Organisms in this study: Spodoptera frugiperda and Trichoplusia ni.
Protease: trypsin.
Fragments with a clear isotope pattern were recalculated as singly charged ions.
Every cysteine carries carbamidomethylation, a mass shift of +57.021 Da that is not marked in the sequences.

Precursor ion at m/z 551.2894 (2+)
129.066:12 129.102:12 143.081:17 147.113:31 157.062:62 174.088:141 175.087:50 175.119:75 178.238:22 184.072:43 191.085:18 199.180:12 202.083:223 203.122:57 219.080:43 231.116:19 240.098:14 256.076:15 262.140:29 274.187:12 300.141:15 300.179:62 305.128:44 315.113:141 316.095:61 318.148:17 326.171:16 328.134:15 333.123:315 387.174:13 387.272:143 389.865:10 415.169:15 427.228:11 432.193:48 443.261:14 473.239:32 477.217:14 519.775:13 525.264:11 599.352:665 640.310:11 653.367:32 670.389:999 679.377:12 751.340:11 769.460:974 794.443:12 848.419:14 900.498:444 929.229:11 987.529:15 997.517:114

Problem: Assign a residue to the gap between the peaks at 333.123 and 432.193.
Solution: Peak-to-peak difference 99.070; matches valine (V), residue mass 99.068.

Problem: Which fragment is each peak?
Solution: 175.119 y(1) +R, 274.187 y(2) +V, 387.272 y(3) +I, 599.352 y(5) +PD, 300.179 y(5) 2+, 670.389 y(6) +A, 769.460 y(7) +V, 900.498 y(8) +M, 987.529 y(9) +S, 202.083 b(2) +NS, 333.123 b(3) +M, 432.193 b(4) +V, 653.367 y(6)-NH3, 184.072 b(2)-H2O, 315.113 b(3)-H2O, 316.095 b(3)-NH3, 415.169 b(4)-NH3, 174.088 a(2), 305.128 a(3), 191.085 internal SM-CO, 203.122 internal MV-CO, 219.080 internal SM, 231.116 internal MV, 318.148 internal SMV, 326.171 internal PDI

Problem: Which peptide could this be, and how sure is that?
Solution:
1. NSMVAPDIVR | 99%

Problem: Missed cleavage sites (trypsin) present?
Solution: Count: 0.

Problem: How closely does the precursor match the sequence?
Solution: The deviation from the calculated m/z of 551.2897 is -0.5 ppm.